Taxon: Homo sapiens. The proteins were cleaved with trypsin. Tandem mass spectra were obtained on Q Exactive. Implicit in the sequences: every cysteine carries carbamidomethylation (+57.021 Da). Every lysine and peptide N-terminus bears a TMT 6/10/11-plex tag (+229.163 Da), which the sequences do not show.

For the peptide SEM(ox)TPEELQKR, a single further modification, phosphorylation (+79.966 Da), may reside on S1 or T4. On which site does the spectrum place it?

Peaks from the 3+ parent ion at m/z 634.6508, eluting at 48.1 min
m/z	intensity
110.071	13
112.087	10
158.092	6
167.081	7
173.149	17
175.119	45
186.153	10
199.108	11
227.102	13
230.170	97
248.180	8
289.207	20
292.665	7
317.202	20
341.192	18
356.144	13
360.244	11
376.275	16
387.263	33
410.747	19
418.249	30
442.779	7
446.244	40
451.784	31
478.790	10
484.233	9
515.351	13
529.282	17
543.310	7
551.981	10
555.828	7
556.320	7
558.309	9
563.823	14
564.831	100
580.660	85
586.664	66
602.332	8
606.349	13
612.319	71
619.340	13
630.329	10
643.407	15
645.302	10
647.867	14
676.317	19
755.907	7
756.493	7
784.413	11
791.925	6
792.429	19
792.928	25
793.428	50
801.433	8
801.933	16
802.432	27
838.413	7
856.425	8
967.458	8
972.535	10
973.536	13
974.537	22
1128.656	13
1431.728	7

It sits on T4: SEM(ox)T(ph)PEELQKR. Ion(s) b1 at 317.202 and b2 at 446.244: match for T4, no match for S1.

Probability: 99%
Explained peaks:
| m/z | ion |
|---|---|
| 564.831 | y7²⁺ |
| 230.170 | cleaved tag |
| 175.119 | y1 |
| 446.244 | b2 |
| 387.263 | y4²⁺ |
| 451.784 | y5²⁺ |
| 418.249 | a2 |
| 317.202 | b1 |
| 289.207 | a1 |
| 676.317 | b4-H3PO4 |
| 529.282 | b3-CH4SO |
| 643.407 | y3-NH3 |
| 515.351 | y2-NH3 |
| 606.349 | y8-H3PO4²⁺ |
| 356.144 | internal PEE |
| 1128.656 | y7 |
| 112.087 | Imm-R-NH3 |
| 556.320 | y7-NH3²⁺ |
| 442.779 | y5-H2O²⁺ |
| 756.493 | y4-NH3 |
| 555.828 | y7-H2O²⁺ |
| 158.092 | y1-NH3 |